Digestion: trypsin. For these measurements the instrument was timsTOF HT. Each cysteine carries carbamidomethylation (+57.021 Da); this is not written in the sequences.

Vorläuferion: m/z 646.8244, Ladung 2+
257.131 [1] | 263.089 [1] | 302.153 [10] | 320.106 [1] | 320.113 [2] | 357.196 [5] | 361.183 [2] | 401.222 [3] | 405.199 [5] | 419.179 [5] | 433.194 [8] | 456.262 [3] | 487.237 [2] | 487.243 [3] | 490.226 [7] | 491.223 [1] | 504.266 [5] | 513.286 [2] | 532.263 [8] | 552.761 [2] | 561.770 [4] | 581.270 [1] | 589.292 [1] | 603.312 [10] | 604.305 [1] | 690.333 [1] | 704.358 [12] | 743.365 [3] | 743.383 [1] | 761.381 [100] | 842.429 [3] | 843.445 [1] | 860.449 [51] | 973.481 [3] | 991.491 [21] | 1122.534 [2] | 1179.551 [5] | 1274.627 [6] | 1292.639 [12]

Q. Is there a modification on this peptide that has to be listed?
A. Modifications to report: none.

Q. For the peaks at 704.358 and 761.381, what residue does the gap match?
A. The residue mass of glycine (G) is 57.021, which matches the gap of 57.023.

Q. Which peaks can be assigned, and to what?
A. y3 at 361.183, y4 at 490.226, y5 at 603.312, y6 at 704.358, y7 at 761.381, y8 at 860.449, y9 at 991.491, y10 at 1122.534, y10^2 at 561.770, y11 at 1179.551, b3 at 302.153, b4 at 433.194, b5 at 532.263, b7 at 690.333, y7-H2O at 743.365, y9-H2O at 973.481, y9-H2O^2 at 487.243, y10-H2O^2 at 552.761, y11-H2O^2 at 581.270, a4 at 405.199, a5 at 504.266, precursor at 1292.639, internal MM at 263.089, internal GMM at 320.113, internal GMMV at 419.179

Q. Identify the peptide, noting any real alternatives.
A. LGMMVGTLEEGR
Probability: 0.99

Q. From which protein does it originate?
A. Capsid and scaffold protein (A0A6M4B771, Pseudomonas phage), residues 156 to 167.

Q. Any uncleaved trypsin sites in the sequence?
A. It has none.

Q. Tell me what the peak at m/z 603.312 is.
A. The ion at m/z 603.312 is y5, corresponding to the last 5 residues (LEEGR), charge 1+.